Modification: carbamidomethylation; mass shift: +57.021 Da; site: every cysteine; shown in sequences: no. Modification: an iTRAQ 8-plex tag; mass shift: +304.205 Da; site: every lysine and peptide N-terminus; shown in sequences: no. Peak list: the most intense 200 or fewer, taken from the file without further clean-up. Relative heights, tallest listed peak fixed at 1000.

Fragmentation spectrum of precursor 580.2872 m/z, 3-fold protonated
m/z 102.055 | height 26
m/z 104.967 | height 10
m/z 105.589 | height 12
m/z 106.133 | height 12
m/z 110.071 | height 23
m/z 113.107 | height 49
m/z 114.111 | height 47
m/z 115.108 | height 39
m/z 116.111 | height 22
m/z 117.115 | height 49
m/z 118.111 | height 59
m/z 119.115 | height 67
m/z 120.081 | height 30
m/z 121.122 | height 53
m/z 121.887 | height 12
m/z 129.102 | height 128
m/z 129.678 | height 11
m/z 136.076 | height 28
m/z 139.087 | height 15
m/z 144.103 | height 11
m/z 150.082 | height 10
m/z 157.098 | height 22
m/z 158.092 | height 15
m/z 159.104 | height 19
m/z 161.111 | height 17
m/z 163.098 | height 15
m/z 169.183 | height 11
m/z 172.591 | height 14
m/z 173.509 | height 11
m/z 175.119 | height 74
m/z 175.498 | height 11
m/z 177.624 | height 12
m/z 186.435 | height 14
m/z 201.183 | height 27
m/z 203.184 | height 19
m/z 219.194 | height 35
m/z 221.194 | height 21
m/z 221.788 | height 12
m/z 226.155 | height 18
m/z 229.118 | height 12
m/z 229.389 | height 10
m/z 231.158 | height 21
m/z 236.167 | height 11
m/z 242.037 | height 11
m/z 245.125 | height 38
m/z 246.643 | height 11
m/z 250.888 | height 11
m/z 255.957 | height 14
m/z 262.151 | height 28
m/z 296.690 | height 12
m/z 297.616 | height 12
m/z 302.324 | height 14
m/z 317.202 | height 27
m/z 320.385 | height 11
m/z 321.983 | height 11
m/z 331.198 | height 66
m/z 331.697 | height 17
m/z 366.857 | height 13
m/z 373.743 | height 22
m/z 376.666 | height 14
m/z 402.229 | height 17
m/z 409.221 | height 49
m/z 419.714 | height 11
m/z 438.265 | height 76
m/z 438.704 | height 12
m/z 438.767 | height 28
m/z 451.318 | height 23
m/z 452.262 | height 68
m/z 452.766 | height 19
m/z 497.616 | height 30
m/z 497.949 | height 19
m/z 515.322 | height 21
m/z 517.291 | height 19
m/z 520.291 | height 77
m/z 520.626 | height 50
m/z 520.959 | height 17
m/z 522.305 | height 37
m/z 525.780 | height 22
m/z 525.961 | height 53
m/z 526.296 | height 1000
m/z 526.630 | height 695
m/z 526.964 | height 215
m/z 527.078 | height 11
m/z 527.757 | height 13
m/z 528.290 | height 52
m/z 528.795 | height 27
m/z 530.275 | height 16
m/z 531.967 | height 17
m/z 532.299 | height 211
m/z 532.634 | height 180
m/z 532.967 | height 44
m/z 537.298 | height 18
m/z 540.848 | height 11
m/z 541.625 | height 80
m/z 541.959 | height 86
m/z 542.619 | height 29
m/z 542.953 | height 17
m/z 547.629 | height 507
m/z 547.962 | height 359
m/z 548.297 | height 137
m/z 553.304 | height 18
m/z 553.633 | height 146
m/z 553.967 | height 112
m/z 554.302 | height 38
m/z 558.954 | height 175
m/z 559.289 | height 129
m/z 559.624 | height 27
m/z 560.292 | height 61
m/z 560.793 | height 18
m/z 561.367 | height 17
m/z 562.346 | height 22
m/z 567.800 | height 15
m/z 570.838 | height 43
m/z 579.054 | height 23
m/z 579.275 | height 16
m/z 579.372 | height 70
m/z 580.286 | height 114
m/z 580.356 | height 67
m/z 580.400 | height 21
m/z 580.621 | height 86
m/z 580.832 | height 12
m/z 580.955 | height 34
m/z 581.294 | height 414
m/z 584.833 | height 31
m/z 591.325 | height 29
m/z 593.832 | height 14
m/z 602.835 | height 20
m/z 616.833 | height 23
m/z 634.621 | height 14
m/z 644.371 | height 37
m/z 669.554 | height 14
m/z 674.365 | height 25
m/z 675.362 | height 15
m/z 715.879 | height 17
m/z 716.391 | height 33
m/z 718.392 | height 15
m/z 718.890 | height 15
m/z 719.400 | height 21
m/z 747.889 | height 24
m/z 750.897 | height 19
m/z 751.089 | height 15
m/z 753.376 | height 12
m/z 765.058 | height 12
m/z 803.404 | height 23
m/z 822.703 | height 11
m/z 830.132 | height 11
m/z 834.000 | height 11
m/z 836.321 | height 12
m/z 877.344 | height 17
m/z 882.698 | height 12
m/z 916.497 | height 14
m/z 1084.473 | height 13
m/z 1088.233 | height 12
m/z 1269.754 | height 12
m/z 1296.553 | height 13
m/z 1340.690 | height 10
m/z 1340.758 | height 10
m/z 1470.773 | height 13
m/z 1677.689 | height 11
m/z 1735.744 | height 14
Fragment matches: 102.055 (immonium E), 113.107 (tag reporter), 114.111 (tag reporter), 115.108 (tag reporter), 116.111 (tag reporter), 117.115 (tag reporter), 118.111 (tag reporter), 119.115 (tag reporter), 121.122 (tag reporter), 158.092 (y1-NH3), 175.119 (y1), 231.158 (b1^2), 245.125 (y2-NH3), 262.151 (y2), 331.198 (b3^2), 331.697 (b3^2 M+1), 409.221 (y3), 452.262 (b5^2), 452.766 (b5^2 M+1), 515.322 (b2-NH3), 522.305 (y4), 525.780 (b6^2), 547.629 (prec-H3PO4^3), 547.962 (prec-H3PO4^3 M+1), 548.297 (prec-H3PO4^3 M+2), 558.954 (prec-CH4SO^3), 559.289 (prec-CH4SO^3 M+1), 559.624 (prec-CH4SO^3 M+2), 580.286 (prec^3), 580.621 (prec^3 M+1), 580.955 (prec^3 M+2), 591.325 (y5-H3PO4), 616.833 (b8-H3PO4^2), 644.371 (b3-NH3), 836.321 (y6)
Likeliest peptide: RAELEM[Oxidation]S[Phospho]IFSR, 0.99
Modifications: oxidation on M6 and phosphorylation on S7 | Chemical formula: C64[13C]7H120N20[15N]O25PS | Monoisotopic mass: 1737.8428 Da | Precursor mass error: -1.7 ppm | Share of listed intensity explained: 31% | Neutral mass: 1737.840 Da | Stretches of unproven order: A2-E3, L4-E5

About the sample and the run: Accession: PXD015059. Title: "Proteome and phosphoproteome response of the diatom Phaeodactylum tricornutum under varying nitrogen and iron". Taxon: Phaeodactylum tricornutum. Experimental condition: material: cells; fraction: fraction 2. Data were collected on LTQ Orbitrap Velos.